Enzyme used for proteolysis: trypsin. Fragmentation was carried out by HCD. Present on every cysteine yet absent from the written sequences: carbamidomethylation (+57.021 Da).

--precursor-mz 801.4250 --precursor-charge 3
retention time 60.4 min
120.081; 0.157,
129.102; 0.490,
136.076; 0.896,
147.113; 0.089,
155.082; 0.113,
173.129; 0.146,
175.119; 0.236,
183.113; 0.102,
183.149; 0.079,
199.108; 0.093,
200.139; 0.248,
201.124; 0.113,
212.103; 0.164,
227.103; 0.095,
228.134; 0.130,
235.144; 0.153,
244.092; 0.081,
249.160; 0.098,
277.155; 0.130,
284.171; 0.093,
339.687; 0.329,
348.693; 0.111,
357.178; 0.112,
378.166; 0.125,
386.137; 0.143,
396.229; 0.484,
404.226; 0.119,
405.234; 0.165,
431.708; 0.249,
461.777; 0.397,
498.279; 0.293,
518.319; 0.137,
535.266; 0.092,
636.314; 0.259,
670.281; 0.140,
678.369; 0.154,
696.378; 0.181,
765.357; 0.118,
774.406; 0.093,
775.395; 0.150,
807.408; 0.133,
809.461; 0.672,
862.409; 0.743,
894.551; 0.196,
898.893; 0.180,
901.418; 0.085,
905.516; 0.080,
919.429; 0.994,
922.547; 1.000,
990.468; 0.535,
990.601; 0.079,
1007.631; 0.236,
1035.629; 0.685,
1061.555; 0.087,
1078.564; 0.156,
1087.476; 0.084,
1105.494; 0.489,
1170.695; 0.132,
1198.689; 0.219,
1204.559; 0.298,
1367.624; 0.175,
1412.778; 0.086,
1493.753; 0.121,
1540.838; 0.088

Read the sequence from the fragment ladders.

The precursor at m/z 801.4250 with charge 3+ has a neutral mass of 2401.253 Da.

y ladder as read from the C-terminus, with water plus a proton (19.018) as the base:
y1 175.119: +156.101 = R
y3 404.226: +229.107 = a gap that may be Q + T (this step gives no order)
y4 535.266: +131.040 = M
y5 636.314: +101.048 = T
y6 765.357: +129.043 = E
y7 862.409: +97.052 = P
y8 919.429: +57.020 = G
y9 990.468: +71.039 = A
y10 1105.494: +115.026 = D
y11 1204.559: +99.065 = V
y12 1367.624: +163.065 = Y
Subtract the last y ion from the whole peptide (MH+): 1034.64 = a gap (residues unknown)

b series, read from the N-terminus, starting from a proton (1.007):
b ion 498.279: +497.272 = a gap (residues unknown)
b ion 696.378: +198.099 = a gap that may be P + T (this step gives no order)
b ion 809.461: +113.083 = L/I
b ion 922.547: +113.086 = L/I
b ion 1035.629: +113.082 = L/I
b ion 1198.689: +163.060 = Y
b ion 1412.778: +214.089 = a gap that may be D + V (this step gives no order)
b ion 1540.838: +128.060 = a gap that may be Q, or A + G (this step gives no order)

The steps fix (497.272 Da)(198.099 Da)LLLYVDAGPETM(229.107 Da)R, where a mass stands for residues that they leave open. Mass does not tell L from I, so L stands for either.

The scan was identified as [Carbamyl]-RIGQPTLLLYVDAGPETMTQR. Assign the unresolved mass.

[Carbamyl]-RIGQ weighs 497.271, for the gap of 497.272.
PT weighs 198.100, for the gap of 198.099.
TQ weighs 229.106, for the gap of 229.107.
Total: 2401.242 Da calculated, 2401.253 Da from the precursor.

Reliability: 99%
What each peak is:
- 136.08: immonium Y
- 155.08: GP internal
- 175.12: y1
- 199.11: PT internal
- 227.10: PE internal
- 244.09: DAG internal
- 249.16: LY-28 internal
- 277.16: LY internal
- 339.69: b6-18(2+)
- 348.69: b6(2+)
- 378.17: YVD internal
- 396.23: b7-18(2+)
- 404.23: y3
- 405.23: b7(2+)
- 431.71: y7(2+)
- 461.78: b8(2+)
- 498.28: b4
- 518.32: b9(2+)
- 535.27: y4
- 636.31: y5
- 678.37: b6-18
- 696.38: b6
- 765.36: y6
- 809.46: b7
- 862.41: y7
- 894.55: a8
- 901.42: y8-18
- 905.52: b8-17
- 919.43: y8
- 922.55: b8
- 990.47: y9
- 1007.63: a9
- 1035.63: b9
- 1087.48: y10-18
- 1105.49: y10
- 1170.70: a10
- 1198.69: b10
- 1204.56: y11
- 1367.62: y12
- 1412.78: b12
- 1540.84: b14